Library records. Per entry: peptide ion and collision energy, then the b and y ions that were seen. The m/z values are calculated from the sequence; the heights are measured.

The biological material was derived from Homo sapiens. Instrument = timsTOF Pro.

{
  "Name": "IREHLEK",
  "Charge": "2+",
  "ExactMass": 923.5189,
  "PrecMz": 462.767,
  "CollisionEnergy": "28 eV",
  "x": [270.192, 276.155, 389.239, 399.235, 526.298, 536.294, 649.378, 655.341, 778.421, 811.442],
  "abundance": [11, 19, 17, 18, 36, 100, 25, 3, 7, 22],
  "assignment": ["b2+", "y2+", "y3+", "b3+", "y4+", "b4+", "b5+", "y5+", "b6+", "y6+"]
}

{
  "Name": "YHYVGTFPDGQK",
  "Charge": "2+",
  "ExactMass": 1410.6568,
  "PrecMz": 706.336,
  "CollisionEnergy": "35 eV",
  "x": [301.130, 332.193, 464.193, 544.273, 563.261, 620.283, 691.341, 721.330, 792.389, 849.410, 868.399, 948.479, 1111.542, 1265.559],
  "abundance": [52, 57, 65, 100, 47, 24, 98, 23, 30, 53, 26, 41, 28, 35],
  "assignment": ["b2+", "y3+", "b3+", "y5+", "b4+", "b5+", "y6+", "b6+", "y7+", "y8+", "b7+", "y9+", "y10+", "b11+"]
}

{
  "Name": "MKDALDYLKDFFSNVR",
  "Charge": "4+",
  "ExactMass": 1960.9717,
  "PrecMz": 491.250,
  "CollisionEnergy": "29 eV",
  "x": [388.230, 475.262, 506.764, 559.291, 622.331, 644.838, 769.399, 884.426],
  "abundance": [24, 100, 61, 23, 57, 38, 48, 52],
  "assignment": ["y3+", "y4+", "y8++", "b5+", "y5+", "y10++", "y6+", "y7+"]
}